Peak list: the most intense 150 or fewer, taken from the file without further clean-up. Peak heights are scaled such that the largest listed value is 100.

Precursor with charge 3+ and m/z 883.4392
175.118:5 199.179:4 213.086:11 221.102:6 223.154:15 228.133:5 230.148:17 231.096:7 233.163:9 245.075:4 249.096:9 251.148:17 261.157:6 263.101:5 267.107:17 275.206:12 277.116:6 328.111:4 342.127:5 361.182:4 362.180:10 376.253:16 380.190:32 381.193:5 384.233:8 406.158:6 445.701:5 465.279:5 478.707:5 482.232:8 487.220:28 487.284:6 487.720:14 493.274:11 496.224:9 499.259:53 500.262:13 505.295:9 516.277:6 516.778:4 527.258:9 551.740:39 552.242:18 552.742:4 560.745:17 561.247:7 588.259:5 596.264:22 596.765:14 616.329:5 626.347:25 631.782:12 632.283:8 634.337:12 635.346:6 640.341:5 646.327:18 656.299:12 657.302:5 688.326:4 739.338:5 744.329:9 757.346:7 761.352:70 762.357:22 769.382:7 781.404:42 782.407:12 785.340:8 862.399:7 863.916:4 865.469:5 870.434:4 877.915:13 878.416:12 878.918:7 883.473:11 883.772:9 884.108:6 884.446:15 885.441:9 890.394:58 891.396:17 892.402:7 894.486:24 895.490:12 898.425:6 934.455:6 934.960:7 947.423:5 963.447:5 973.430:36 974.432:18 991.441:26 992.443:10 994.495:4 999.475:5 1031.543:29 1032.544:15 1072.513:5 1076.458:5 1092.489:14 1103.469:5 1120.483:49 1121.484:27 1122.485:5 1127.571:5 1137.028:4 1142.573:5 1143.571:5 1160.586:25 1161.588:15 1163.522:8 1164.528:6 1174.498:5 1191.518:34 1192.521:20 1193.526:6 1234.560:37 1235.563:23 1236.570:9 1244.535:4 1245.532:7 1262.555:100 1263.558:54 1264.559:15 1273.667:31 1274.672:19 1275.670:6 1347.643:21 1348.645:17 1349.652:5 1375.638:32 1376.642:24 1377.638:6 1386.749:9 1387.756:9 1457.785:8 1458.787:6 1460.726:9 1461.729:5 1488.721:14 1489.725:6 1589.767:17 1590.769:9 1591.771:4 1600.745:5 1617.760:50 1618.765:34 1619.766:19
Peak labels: [(213.086, "internal ET-H2O"), (223.154, "internal HI-CO"), (228.133, "internal NI"), (230.148, "internal TK"), (231.096, "internal ET"), (233.163, "internal IF-CO"), (245.075, "internal DE"), (249.096, "internal EH-H2O"), (251.148, "internal HI"), (261.157, "internal IF"), (263.101, "internal DF"), (267.107, "internal EH"), (275.206, "y2"), (277.116, "internal FE"), (362.180, "internal LEH-H2O"), (376.253, "y3"), (380.190, "internal LEH"), (381.193, "internal LEH M+1"), (384.233, "b3"), (406.158, "internal FEE"), (445.701, "b7 2+"), (482.232, "b4-NH3"), (487.220, "b8-H2O 2+"), (487.284, "y4-H2O"), (487.720, "b8-H2O 2+ M+1"), (493.274, "internal ILEH"), (496.224, "b8 2+"), (499.259, "b4"), (500.262, "b4 M+1"), (505.295, "y4"), (516.277, "y8 2+"), (516.778, "y8 2+ M+1"), (527.258, "internal EHIF"), (551.740, "b9-H2O 2+"), (552.242, "b9-H2O 2+ M+1"), (552.742, "b9-H2O 2+ M+2"), (560.745, "b9 2+"), (561.247, "b9 2+ M+1"), (596.264, "b10 2+"), (596.765, "b10 2+ M+1"), (616.329, "y5-H2O"), (631.782, "b11 2+"), (632.283, "b11 2+ M+1"), (634.337, "y5"), (635.346, "y5 M+1"), (646.327, "b5"), (688.326, "b12 2+"), (744.329, "b6-NH3"), (761.352, "b6"), (762.357, "b6 M+1"), (781.404, "y6"), (782.407, "y6 M+1"), (862.399, "a7"), (877.915, "b15 2+"), (878.416, "b15 2+ M+1"), (878.918, "b15 2+ M+2"), (890.394, "b7"), (891.396, "b7 M+1"), (892.402, "b7 M+2"), (894.486, "y7"), (895.490, "y7 M+1"), (934.455, "b16 2+"), (934.960, "b16 2+ M+1"), (963.447, "a8"), (973.430, "b8-H2O"), (974.432, "b8-H2O M+1"), (991.441, "b8"), (992.443, "b8 M+1"), (999.475, "b17-NH3 2+"), (1031.543, "y8"), (1032.544, "y8 M+1"), (1072.513, "b18 2+"), (1092.489, "a9"), (1120.483, "b9"), (1121.484, "b9 M+1"), (1122.485, "b9 M+2"), (1137.028, "b19 2+"), (1142.573, "y9-H2O"), (1143.571, "y9-H2O M+1"), (1160.586, "y9"), (1161.588, "y9 M+1"), (1163.522, "a10"), (1164.528, "a10 M+1"), (1174.498, "b10-NH3"), (1191.518, "b10"), (1192.521, "b10 M+1"), (1193.526, "b10 M+2"), (1234.560, "a11"), (1235.563, "a11 M+1"), (1236.570, "a11 M+2"), (1244.535, "b11-H2O"), (1245.532, "b11-NH3"), (1262.555, "b11"), (1263.558, "b11 M+1"), (1264.559, "b11 M+2"), (1273.667, "y10"), (1274.672, "y10 M+1"), (1275.670, "y10 M+2"), (1347.643, "a12"), (1348.645, "a12 M+1"), (1349.652, "a12 M+2"), (1375.638, "b12"), (1376.642, "b12 M+1"), (1377.638, "b12 M+2"), (1386.749, "y11"), (1387.756, "y11 M+1"), (1457.785, "y12"), (1458.787, "y12 M+1"), (1460.726, "a13"), (1461.729, "a13 M+1"), (1488.721, "b13"), (1489.725, "b13 M+1"), (1589.767, "a14"), (1590.769, "a14 M+1"), (1591.771, "a14 M+2"), (1600.745, "b14-NH3"), (1617.760, "b14"), (1618.765, "b14 M+1"), (1619.766, "b14 M+2")]
Candidates, best first: {"RNIDFDETEAAILEHIFEETKK": "high, 99%"}
Modifications: none; Elemental formula: C117H182N30O40; Theoretical neutral mass: 2647.3130 Da; Mass error: -6.5 ppm; Bonds covered: 18 of 21; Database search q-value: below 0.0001; Protein match: Nucleoside-diphosphate-sugar pyrophosphorylase/translation initiation factor 2B gamma/epsilon subunits-like protein (Fjoh_0108, A5FNS9); Taxon: Flavobacterium johnsoniae; Measured neutral mass: 2647.296 Da; Stretches of unproven order: R1-I3

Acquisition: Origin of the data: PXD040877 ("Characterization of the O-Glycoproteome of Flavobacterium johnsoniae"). Sample organism: Flavobacterium johnsoniae UW101. Experimental condition: strain: UW101; material: soluble fraction; extract: SDS-PAGE gel bands, trypsin digest. The sample was digested using trypsin. These spectra were measured on Orbitrap Fusion Lumos.